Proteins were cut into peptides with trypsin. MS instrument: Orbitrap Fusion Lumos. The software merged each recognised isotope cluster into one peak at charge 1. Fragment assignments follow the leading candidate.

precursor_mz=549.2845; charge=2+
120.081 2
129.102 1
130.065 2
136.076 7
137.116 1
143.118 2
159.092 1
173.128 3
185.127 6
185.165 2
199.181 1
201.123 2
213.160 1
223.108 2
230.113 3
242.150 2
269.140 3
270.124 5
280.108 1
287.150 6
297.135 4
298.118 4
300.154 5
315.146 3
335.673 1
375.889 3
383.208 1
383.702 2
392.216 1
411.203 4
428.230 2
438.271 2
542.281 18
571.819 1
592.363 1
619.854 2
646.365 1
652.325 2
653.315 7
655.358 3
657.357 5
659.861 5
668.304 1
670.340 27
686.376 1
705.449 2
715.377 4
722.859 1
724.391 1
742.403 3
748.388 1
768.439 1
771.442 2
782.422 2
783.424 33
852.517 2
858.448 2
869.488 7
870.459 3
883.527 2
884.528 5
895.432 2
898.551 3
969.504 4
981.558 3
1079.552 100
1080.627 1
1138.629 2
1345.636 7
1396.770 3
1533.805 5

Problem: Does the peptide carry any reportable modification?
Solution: Yes. Reportable: a heavy SILAC label on R8.

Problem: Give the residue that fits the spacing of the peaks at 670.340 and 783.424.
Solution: The difference is 113.084, which corresponds to leucine or isoleucine (L/I), residue mass 113.084.

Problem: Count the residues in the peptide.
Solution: Residue count: 8.

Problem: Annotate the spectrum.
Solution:
| m/z | ion |
|---|---|
| 159.092 | Imm-W |
| 185.127 | y_1 |
| 287.150 | a_2 |
| 297.135 | b_2-H2O |
| 298.118 | b_2-NH3 |
| 300.154 | y_2 |
| 315.146 | b_2 |
| 335.673 | y_5++ |
| 383.208 | y_6-H2O++ |
| 383.702 | y_6-NH3++ |
| 392.216 | y_6++ |
| 411.203 | b_3-NH3 |
| 428.230 | b_3 |
| 542.281 | y_4 |
| 652.325 | y_5-H2O |
| 653.315 | y_5-NH3 |
| 668.304 | b_5-NH3 |
| 670.340 | y_5 |
| 783.424 | y_6 |
| 895.432 | b_7-H2O |
| 969.504 | y_7 |

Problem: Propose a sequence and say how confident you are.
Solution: QWLQEIDR(+10.01)
Probability: 99%

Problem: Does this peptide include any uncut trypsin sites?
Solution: No.